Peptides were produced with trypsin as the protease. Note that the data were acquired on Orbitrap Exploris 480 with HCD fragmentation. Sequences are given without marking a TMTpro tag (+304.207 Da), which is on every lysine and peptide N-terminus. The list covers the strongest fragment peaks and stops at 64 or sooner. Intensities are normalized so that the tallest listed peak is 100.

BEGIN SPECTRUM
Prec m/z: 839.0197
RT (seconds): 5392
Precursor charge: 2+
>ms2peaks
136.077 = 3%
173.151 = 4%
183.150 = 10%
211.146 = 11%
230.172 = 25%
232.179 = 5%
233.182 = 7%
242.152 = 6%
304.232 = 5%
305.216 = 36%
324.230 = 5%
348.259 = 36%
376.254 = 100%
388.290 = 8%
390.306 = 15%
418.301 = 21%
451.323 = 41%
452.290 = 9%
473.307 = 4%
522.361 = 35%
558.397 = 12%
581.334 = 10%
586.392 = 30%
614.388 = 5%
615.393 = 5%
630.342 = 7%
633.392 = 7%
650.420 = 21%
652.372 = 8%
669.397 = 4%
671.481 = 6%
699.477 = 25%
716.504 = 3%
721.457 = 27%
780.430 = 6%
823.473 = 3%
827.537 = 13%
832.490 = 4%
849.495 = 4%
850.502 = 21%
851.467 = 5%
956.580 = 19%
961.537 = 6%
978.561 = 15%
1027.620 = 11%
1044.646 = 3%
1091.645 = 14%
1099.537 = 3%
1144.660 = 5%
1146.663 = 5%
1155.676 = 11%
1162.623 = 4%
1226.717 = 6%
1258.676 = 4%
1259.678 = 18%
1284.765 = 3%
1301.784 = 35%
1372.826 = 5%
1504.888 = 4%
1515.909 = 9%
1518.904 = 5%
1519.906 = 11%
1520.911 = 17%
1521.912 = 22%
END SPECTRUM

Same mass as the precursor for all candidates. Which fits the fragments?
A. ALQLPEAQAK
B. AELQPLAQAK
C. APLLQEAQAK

Option C.

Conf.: 0.99
Marked peaks: 183.150: int PL-28 | 211.146: int PL | 242.152: int LQ | 305.216: tag ion | 324.230: int PLL | 348.259: a1 | 376.254: b1 | 451.323: y1 | 452.290: int PLLQ | 473.307: b2 | 522.361: y2 | 558.397: a3 | 581.334: int PLLQE | 586.392: b3 | 633.392: y3-17 | 650.420: y3 | 652.372: int PLLQEA | 671.481: a4 | 699.477: b4 | 721.457: y4 | 827.537: b5 | 832.490: y5-18 | 850.502: y5 | 956.580: b6 | 961.537: y6-17 | 978.561: y6 | 1027.620: b7 | 1091.645: y7 | 1155.676: b8 | 1226.717: b9 | 1284.765: y9-17 | 1301.784: y9